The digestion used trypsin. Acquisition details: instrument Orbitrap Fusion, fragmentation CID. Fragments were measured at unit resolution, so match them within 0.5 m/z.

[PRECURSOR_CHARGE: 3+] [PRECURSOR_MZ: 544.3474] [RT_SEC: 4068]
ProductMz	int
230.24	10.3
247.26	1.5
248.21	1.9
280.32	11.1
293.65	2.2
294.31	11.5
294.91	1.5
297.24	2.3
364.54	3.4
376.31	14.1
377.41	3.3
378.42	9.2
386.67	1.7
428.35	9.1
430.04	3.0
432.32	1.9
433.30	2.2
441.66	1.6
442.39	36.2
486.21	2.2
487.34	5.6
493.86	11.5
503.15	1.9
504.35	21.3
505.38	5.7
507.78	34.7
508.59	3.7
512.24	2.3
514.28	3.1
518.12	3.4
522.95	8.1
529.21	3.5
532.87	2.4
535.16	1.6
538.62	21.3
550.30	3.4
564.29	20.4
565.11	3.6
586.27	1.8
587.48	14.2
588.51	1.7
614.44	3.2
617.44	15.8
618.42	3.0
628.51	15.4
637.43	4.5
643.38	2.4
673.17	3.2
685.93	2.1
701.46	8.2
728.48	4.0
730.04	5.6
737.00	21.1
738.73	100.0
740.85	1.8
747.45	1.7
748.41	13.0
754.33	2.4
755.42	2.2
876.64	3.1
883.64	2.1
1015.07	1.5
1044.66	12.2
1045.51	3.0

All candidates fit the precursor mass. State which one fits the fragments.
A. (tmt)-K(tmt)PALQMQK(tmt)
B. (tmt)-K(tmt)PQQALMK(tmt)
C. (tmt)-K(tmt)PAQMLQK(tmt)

(C)
Per candidate, the matched b and y ions number 11 for A, 7 for B and 17 for C.

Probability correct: 99%
Ion assignments: 442.39 is b4^2, 507.78 is b5^2, 538.62 is precursor-H2O^3, 504.35 is y2, 564.29 is b6^2, 617.44 is y3, 628.51 is b7^2, 587.48 is b1, 376.31 is y1, 748.41 is y4, 1044.66 is y7, 294.31 is b1^2, 378.42 is b3^2, 522.95 is y7^2, 505.38 is y2 iso1, 487.34 is y2-NH3, 377.41 is y1 iso1, 876.64 is y5, 1045.51 is y7 iso1, 618.42 is y3 iso1, 433.30 is b4-H2O^2, 883.64 is b4, 588.51 is b1 iso1